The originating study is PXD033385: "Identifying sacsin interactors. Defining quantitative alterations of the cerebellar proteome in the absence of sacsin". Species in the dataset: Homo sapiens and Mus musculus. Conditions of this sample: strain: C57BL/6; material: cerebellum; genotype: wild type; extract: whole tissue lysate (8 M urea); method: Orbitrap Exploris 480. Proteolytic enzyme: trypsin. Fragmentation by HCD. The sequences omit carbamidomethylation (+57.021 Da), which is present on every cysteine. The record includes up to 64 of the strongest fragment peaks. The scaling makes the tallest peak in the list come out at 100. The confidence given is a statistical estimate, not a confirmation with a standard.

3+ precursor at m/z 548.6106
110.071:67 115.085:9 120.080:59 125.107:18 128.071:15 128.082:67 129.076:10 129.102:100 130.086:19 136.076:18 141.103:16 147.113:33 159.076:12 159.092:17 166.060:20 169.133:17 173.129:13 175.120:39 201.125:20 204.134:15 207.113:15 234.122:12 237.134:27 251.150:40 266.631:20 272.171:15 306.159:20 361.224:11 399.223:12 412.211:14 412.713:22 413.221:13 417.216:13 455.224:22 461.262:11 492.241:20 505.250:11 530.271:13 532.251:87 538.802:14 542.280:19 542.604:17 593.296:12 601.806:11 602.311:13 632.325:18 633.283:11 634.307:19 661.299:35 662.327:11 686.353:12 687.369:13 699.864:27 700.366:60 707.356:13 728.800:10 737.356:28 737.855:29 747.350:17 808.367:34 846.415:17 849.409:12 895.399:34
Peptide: VHKPSSLSFEPEMR (firm)
Chemical formula: C72H114N20O22S; Calculated monoisotopic mass: 1642.8137 Da; Explained intensity: 30%; Backbone bonds with an ion: 7 of 13; Source protein: WD repeat and FYVE domain-containing protein 3 (Wdfy3, Q6VNB8); Position in protein: 965-978; Observed mass: 1642.810 Da; Stretches of unproven order: V1-H2, K3-L7, P11-E12
Annotation: 110.071 imm. H; 120.080 imm. F; 175.120 y1; 237.134 b2; 266.631 y4 2+; 306.159 y2; 532.251 y4; 542.604 precursor-H2O 3+; 661.299 y5; 808.367 y6; 895.399 y7